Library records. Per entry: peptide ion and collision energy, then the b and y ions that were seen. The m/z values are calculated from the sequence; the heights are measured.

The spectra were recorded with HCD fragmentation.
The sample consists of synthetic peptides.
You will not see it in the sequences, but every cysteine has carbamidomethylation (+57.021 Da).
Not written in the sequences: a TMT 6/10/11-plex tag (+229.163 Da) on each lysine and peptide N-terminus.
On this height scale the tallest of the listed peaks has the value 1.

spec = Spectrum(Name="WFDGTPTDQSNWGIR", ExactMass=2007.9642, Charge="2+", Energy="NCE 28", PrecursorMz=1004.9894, peak_mz=np.array([175.119,416.250,563.318,678.345,836.414,860.437,1149.541,1173.565,1331.634]), I=np.array([0.17,0.33,0.17,1.00,0.25,0.42,0.17,0.17,0.25]), ion=["y1","b1","b2","b3","b5","y7","b8","y10","y12"])

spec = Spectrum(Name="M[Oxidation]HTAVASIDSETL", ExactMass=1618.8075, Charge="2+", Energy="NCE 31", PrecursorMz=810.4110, peak_mz=np.array([132.102,233.150,377.206,428.731,472.247,528.789,564.251,586.303,615.312,629.819,677.335,686.349,694.340,744.864,785.418,856.455,943.487,1056.571,1171.598,1258.630,1387.672]), I=np.array([0.07,0.38,0.07,0.56,0.69,0.07,0.01,1.00,0.08,0.28,0.01,0.29,0.24,0.10,0.47,0.38,0.19,0.08,0.15,0.04,0.04]), ion=["y1","y2","b1","b6^2","b7^2","b8^2","y5","b9^2","b3","b10^2","y6","b4","b11^2","b12^2","b5","b6","b7","b8","b9","b10","b11"])

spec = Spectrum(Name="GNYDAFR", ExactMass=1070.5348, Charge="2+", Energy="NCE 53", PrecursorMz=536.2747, peak_mz=np.array([175.119,287.192,322.187,393.224,401.235,508.251,564.298,679.325,750.362]), I=np.array([1.00,0.28,0.09,0.47,0.65,0.03,0.20,0.66,0.02]), ion=["y1","b1","y2","y3","b2","y4","b3","b4","b5"])

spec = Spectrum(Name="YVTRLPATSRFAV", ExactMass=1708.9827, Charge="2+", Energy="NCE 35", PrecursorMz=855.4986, peak_mz=np.array([189.123,393.234,492.293,566.340,579.325,593.350,609.856,659.385,687.906,749.451,761.441,796.959,848.462,961.547,1218.695]), I=np.array([0.11,0.64,0.47,0.08,0.11,0.17,0.17,0.14,1.00,0.36,0.22,0.61,0.78,0.39,0.11]), ion=["y2","b1","y4","b8^2","y5","b3","b9^2","y12^2","b10^2","b4","b11^2","b12^2","y8","y9","y11"])

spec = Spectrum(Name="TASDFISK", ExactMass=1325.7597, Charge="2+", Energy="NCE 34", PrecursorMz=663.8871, peak_mz=np.array([331.218,376.276,489.287,576.392,604.314,723.460,751.382,951.498,996.556]), I=np.array([0.51,0.79,0.07,0.27,1.00,0.65,0.16,0.13,0.25]), ion=["b1","y1","b3","y3","b4","y4","b5","b7","y7"])

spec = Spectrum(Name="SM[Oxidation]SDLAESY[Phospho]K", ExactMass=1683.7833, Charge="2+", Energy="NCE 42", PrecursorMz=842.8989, peak_mz=np.array([317.202,376.276,464.238,619.305,666.297,706.337,779.381,835.380,850.418,906.417,979.460,1019.501,1134.528,1221.560]), I=np.array([0.98,1.00,0.07,0.43,0.36,0.85,0.11,0.17,0.09,0.35,0.05,0.34,0.17,0.11]), ion=["b1","y1","b2","y2","b4","y3","b5","y4","b6","y5","b7","y6","y7","y8"])

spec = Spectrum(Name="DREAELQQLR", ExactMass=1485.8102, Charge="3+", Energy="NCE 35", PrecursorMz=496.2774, peak_mz=np.array([175.119,251.153,272.664,288.203,315.674,329.206,345.197,351.193,415.714,416.262,472.256,501.298,536.285,544.320,571.817,600.315,630.341,656.857,657.404,786.447,830.421,857.484,943.505,986.527,1071.563,1199.622]), I=np.array([0.86,0.29,0.01,0.16,0.19,0.04,0.20,0.11,0.64,0.28,0.54,0.02,1.00,0.61,0.36,0.94,0.01,0.25,0.42,0.16,0.04,0.14,0.04,0.08,0.06,0.02]), ion=["y1","b2^2","y4^2","y2","b3^2","y5^2","b1","b4^2","b5^2","y3","b6^2","b2","b7^2","y4","y9^2","b8^2","b3","b9^2","y5","y6","b5","y7","b6","y8","b7","b8"])